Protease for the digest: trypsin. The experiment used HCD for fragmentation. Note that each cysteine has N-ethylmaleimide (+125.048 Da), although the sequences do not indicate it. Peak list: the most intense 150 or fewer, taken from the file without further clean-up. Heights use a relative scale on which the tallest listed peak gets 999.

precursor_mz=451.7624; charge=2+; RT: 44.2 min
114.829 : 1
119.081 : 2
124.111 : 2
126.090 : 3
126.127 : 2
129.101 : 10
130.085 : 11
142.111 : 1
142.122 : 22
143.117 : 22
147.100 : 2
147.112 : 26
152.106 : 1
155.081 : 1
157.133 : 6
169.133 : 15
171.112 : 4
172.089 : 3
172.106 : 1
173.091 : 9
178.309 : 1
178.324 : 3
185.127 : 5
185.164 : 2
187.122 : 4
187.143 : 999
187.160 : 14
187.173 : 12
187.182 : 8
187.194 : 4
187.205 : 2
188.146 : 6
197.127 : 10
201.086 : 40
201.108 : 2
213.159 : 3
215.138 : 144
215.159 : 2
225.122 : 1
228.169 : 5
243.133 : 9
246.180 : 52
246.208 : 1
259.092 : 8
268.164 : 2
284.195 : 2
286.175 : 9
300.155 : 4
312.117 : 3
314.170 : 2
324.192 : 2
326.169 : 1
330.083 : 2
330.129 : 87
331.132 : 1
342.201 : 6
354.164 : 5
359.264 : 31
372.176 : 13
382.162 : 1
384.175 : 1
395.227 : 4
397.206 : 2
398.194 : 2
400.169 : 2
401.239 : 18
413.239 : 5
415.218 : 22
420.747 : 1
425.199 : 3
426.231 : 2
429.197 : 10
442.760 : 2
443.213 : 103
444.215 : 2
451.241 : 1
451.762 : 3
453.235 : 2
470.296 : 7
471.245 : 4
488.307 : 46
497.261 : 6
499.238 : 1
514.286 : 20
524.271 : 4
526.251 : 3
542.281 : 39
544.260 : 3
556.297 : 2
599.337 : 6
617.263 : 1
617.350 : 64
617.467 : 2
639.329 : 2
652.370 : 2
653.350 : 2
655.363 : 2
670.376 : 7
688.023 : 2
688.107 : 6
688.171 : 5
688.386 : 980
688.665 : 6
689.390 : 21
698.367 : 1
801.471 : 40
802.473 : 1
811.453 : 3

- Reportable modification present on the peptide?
  No, there is none to report.

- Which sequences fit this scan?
  TIAEELVK, very high, 99%

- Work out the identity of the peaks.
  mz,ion
147.11,y1
246.18,y2
359.26,y3
488.31,y4
617.35,y5
688.39,y6
801.47,y7
401.24,y7^2
215.14,b2
286.18,b3
415.22,b4
544.26,b5
129.10,y1-18
130.09,y1-17
228.17,y2-18
470.30,y4-18
599.34,y5-18
670.38,y6-18
197.13,b2-18
268.16,b3-18
397.21,b4-18
526.25,b5-18
639.33,b6-18
187.14,a2
442.76,parent-18^2
451.76,parent^2
157.13,IA-28 internal
173.09,AE-28 internal
185.13,IA internal
185.16,LV-28 internal
201.09,AE internal
213.16,LV internal
225.12,EL-18 internal
243.13,EL internal
259.09,EE internal
312.12,AEE-18 internal
314.17,IAE internal
324.19,ELV-18 internal
330.13,AEE internal
342.20,ELV internal
354.16,EEL-18 internal
372.18,EEL internal
443.21,IAEE internal
471.25,EELV internal
331.13,AEE internal 13C
444.22,IAEE internal 13C
689.39,y6 13C
802.47,y7 13C

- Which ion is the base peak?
  The peak at m/z 187.143 comes from a2, that is, the first 2 residues (TI), charge 1+, minus CO.